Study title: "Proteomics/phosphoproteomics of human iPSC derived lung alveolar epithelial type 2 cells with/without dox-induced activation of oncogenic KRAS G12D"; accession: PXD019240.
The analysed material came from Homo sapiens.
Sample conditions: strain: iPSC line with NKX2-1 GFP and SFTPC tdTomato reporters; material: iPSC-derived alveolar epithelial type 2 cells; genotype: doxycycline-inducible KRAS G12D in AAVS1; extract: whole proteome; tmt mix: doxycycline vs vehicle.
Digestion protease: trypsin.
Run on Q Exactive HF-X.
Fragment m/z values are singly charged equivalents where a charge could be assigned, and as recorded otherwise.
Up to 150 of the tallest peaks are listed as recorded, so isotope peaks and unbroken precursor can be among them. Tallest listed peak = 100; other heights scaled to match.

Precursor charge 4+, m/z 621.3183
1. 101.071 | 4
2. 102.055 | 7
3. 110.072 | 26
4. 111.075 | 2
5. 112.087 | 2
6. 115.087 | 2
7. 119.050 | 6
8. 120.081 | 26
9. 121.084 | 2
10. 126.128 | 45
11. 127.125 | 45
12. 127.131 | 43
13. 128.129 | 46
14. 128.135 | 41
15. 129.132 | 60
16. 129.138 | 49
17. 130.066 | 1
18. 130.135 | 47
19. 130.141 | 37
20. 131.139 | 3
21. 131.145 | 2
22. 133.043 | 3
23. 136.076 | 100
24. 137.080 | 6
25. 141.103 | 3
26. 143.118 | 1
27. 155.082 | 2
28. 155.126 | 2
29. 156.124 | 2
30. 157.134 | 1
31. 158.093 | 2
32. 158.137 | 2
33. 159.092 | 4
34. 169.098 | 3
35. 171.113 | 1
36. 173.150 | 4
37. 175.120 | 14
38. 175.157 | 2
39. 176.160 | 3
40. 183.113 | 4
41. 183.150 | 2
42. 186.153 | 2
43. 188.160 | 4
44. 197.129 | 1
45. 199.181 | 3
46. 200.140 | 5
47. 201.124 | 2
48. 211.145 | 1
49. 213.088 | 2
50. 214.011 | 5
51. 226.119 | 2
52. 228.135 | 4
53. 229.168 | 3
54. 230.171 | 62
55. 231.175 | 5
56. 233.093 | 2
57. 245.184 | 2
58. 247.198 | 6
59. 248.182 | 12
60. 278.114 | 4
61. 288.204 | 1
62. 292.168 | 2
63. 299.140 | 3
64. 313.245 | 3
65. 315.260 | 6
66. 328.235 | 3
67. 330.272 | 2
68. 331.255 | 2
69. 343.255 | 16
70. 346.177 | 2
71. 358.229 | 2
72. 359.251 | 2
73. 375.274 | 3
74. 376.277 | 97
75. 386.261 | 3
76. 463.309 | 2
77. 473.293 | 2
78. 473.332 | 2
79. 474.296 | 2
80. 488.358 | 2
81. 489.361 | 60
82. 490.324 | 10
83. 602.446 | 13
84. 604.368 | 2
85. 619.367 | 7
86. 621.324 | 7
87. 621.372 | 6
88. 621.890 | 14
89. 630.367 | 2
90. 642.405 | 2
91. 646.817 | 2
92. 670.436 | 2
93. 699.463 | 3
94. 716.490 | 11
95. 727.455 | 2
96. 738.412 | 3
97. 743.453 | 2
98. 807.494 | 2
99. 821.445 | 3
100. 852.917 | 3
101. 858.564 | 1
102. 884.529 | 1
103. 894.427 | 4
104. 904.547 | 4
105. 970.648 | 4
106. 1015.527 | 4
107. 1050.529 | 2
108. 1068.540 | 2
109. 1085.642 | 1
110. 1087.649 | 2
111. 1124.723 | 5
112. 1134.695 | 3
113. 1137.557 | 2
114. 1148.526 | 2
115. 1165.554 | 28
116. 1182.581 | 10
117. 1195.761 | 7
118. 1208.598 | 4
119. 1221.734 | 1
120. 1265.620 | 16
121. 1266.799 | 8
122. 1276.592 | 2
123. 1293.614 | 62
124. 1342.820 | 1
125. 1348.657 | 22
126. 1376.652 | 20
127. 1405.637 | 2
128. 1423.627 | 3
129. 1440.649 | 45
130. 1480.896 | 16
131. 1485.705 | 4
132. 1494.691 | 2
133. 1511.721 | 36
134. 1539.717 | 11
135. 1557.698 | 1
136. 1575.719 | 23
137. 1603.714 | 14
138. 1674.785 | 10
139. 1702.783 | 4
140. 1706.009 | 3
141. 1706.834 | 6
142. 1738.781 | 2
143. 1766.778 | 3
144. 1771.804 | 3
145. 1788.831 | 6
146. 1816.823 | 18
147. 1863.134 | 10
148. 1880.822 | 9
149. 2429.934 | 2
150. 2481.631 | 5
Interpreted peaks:
- 101.07: Imm-Q
- 102.06: Imm-E
- 112.09: Imm-R-NH3
- 120.08: Imm-F
- 121.08: Imm-F isotope
- 126.13: reporter ion
- 127.13: reporter ion
- 127.13: reporter ion
- 128.13: reporter ion
- 128.14: reporter ion
- 129.13: reporter ion
- 129.14: reporter ion
- 130.14: reporter ion
- 130.14: reporter ion
- 131.14: reporter ion
- 131.15: reporter ion
- 133.04: Imm-C(cam)
- 136.08: Imm-Y
- 137.08: Imm-Y isotope
- 200.14: int. NL-CO
- 228.14: int. NL
- 230.17: cleaved tag
- 231.18: cleaved tag isotope
- 245.18: y(2)++
- 278.11: int. YN
- 315.26: a(1)
- 343.26: b(1)
- 359.25: y(1)-NH3
- 376.28: y(1)
- 489.36: y(2)
- 490.32: b(2)
- 602.45: y(3)
- 619.37: b(3)
- 621.32: prec++++
- 699.46: y(4)-NH3
- 716.49: y(4)
- 894.43: b(5)
- 1050.53: b(6)
- 1137.56: a(7)
- 1148.53: b(7)-NH3
- 1165.55: b(7)
- 1265.62: a(8)
- 1276.59: b(8)-NH3
- 1293.61: b(8)
- 1376.65: b(9)-CH4SO
- 1423.63: b(9)-NH3
- 1440.65: b(9)
- 1539.72: b(10)-CH4SO
- 1575.72: a(10)
- 1603.71: b(10)
- 1702.78: b(11)-CH4SO
- 1738.78: a(11)
- 1766.78: b(11)
- 1816.82: b(12)-CH4SO
- 1880.82: b(12)
Shortlist:
1. (tmt)-LFEC(cam)DRDQM(ox)YYNLLK(tmt), 0.99
Formula: C105[13C]8H174N24[15N]2O32S2; Theoretical neutral mass: 2481.2438 Da; Source protein: Leucine-rich PPR motif-containing protein, mitochondrial (LRPPRC, P42704); Taxon: Homo sapiens; Stretches of unproven order: C4-D5